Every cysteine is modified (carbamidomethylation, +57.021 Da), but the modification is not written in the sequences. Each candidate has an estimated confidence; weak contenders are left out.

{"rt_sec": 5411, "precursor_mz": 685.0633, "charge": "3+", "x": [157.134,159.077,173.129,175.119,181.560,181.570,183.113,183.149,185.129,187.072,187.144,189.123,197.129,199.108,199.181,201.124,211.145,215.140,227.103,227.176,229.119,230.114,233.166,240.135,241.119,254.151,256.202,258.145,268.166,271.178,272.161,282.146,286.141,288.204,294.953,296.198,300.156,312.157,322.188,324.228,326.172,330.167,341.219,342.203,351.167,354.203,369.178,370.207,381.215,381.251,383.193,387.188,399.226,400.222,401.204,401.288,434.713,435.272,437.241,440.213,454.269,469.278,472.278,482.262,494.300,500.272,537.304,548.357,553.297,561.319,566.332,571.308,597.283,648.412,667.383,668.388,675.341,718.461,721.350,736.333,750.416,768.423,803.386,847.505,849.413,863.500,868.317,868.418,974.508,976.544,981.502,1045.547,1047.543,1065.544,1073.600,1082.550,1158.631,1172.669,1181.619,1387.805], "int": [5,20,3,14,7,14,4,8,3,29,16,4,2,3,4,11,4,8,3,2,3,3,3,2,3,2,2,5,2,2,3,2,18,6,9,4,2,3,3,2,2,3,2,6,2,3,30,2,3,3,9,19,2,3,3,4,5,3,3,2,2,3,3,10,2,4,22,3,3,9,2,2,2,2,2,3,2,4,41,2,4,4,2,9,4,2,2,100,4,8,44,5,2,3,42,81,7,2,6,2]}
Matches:
#1 ALANPSITLVPEEK(ac)ILFR 0.99
Chemical formula: C95H157N23O27
Calculated mass: 2052.1619 Da
Share of listed intensity explained: 16%
Bond coverage: 13 of 17
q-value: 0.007
Protein: Dihydroxyacetone kinase 1 (DAK1, P54838)
Protein positions: 20-37
Organism: Saccharomyces cerevisiae
Measured neutral mass: 2052.168 Da
Cleavage: one end was not made by the enzyme
Peaks accounted for: 157.134: a2, 175.119: y1, 185.129: b2, 322.188: y2, 370.207: b4, 435.272: y3, 537.304: y8++, 548.357: y4, 667.383: b7, 718.461: y5, 750.416: b8-H2O, 768.423: b8, 847.505: y6, 863.500: b9-H2O, 976.544: y7, 1073.600: y8, 1172.669: y9

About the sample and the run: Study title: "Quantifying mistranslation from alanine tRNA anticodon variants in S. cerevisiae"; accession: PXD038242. Source species: Saccharomyces cerevisiae. Sample conditions: material: cells; medium: medium lacking leucine and uracil. Peptides were produced with trypsin as the protease. Spectra were recorded on Orbitrap Eclipse using HCD fragmentation.